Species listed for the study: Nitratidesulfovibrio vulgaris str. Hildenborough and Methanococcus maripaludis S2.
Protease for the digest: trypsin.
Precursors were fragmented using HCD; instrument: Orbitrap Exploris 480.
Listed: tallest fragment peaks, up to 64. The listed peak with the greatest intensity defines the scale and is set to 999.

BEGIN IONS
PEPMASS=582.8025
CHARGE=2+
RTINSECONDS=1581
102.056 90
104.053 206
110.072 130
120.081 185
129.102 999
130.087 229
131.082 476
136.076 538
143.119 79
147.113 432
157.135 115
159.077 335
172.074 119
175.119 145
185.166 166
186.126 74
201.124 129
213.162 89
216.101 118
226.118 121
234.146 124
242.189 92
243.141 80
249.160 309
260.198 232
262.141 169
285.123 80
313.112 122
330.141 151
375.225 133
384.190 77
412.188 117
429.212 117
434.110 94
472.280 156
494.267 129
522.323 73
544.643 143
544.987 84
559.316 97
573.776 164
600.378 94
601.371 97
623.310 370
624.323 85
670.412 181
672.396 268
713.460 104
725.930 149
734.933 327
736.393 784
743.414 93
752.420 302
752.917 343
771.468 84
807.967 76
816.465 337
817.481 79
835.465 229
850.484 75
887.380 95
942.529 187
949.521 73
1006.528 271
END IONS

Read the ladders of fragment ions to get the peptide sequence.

From precursor m/z 582.8025 and charge 2+, the neutral mass comes to 1163.590 Da.

From a start of water plus a proton (19.018), the y ions read from the C-terminal end:
y1 147.113: +128.095 = K
y2 234.146: +87.033 = S
y4 494.267: +260.121 = a gap that may be L/I + M(+15.99), or P + Y (this step gives no order)
y5 623.310: +129.043 = E
y6 736.393: +113.083 = L/I
y7 835.465: +99.072 = V
y9 1006.528: +171.063 = a gap that may be G + N (this step gives no order)
From the final y ion to the whole peptide (MH+): 158.07 = a gap that may be A + S, or G + T (this step gives no order)

b ladder, read from the N-terminal end, beginning with a proton (1.007):
b2 159.077: +158.070 = a gap that may be A + S, or G + T (this step gives no order)
b3 216.101: +57.024 = G
b4 330.141: +114.040 = N
b5 429.212: +99.071 = V

These singly charged ions give only part of the sequence: [158.070]GNVLE[260.121]SK. L is written for L/I.

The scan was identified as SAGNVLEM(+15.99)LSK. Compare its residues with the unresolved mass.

- SA: calculated 158.069, observed 158.070
- M(+15.99)L: calculated 260.119, observed 260.121
Its calculated mass is 1163.586 Da, and the precursor gives 1163.590.

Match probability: 0.99
What each peak is: 147.113 [y1 +K], 234.146 [y2 +S], 494.267 [y4 +M(+15.99)L], 623.310 [y5 +E], 736.393 [y6 +L], 835.465 [y7 +V], 1006.528 [y9 +GN], 159.077 [b2 +SA], 216.101 [b3 +G], 330.141 [b4 +N], 429.212 [b5 +V], 129.102 [y1-H2O], 130.087 [y1-NH3], 672.396 [y6-CH4SO], 771.468 [y7-CH4SO], 942.529 [y9-CH4SO], 313.112 [b4-NH3], 412.188 [b5-NH3], 131.082 [a2], 102.056 [imm. E], 104.053 [imm. M]